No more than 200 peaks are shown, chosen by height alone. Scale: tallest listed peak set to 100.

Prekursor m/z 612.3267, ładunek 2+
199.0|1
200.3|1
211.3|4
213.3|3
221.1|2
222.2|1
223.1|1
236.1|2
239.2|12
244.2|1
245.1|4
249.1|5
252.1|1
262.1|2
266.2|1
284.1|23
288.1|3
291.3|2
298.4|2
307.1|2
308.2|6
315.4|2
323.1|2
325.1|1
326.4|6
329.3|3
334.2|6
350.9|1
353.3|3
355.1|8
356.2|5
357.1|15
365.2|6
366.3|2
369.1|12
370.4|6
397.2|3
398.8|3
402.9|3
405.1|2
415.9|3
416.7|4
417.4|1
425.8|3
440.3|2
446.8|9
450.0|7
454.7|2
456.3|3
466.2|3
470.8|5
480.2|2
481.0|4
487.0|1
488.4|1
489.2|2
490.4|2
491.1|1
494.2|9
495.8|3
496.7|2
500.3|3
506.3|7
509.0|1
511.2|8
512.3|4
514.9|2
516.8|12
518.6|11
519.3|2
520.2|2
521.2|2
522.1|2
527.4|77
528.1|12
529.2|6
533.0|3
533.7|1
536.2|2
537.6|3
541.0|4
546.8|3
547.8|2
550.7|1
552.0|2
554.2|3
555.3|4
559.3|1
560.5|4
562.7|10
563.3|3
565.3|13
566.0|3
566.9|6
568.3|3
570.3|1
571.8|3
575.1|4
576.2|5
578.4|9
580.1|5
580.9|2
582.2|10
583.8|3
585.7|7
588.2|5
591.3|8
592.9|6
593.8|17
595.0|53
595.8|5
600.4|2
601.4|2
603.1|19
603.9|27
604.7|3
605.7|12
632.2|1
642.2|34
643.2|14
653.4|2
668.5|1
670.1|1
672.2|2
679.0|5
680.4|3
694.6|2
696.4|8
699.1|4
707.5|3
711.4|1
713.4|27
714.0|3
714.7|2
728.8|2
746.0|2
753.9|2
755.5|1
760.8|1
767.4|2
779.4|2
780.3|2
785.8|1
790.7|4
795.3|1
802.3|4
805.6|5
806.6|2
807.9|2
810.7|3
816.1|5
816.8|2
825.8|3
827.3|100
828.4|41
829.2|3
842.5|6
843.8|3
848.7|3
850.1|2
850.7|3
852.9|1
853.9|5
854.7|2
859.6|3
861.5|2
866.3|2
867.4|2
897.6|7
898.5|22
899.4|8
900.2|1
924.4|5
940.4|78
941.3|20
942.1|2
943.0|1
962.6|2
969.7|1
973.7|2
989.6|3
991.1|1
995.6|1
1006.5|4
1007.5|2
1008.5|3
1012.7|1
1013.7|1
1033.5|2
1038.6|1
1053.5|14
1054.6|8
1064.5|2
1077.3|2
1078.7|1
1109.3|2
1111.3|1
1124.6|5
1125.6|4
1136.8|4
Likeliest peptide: VAILNANYM[Oxidation]AK, very high, 99%
PTMs: oxidation on M9
Molecular formula: C54H90N14O16S
Cleavages seen: 7 of 10
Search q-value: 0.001
Protein match: Glycine cleavage system P protein (KP509_33G048300, A0A8T2QQG9)
Protein positions: 849-859
Organism: Ceratopteris richardii
Observed mass: 1222.639 Da
Interpreted peaks: y_4 = 528.1 | y_5 = 642.2 | y_6 = 713.4 | y_6++ = 357.1 | y_7 = 827.3 | y_8 = 940.4 | y_9 = 1053.5 | y_9++ = 527.4 | y_10 = 1124.6 | y_10++ = 562.7 | b_3 = 284.1 | b_4 = 397.2 | b_6 = 582.2 | b_7 = 696.4 | b_5-NH3 = 494.2 | b_6-NH3 = 565.3 | a_4 = 369.1 | b_5 or y_4-NH3 = 511.2 | prec-H2O++ = 603.1 | y_5 13C = 643.2 | y_7 13C = 828.4 | y_8 13C = 941.3 | y_9 13C = 1054.6 | y_10 13C = 1125.6

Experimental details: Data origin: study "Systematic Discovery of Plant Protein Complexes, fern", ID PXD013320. The sample analysed here came from Ceratopteris richardii. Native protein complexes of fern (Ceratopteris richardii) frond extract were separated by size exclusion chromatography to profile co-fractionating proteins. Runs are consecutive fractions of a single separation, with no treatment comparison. The sample: run type: fraction series; material: frond extract; extract: native extract, size exclusion chromatography. Enzyme: trypsin. Spectra were acquired on Orbitrap Fusion. The fragment scans are low resolution (about ±0.5 m/z).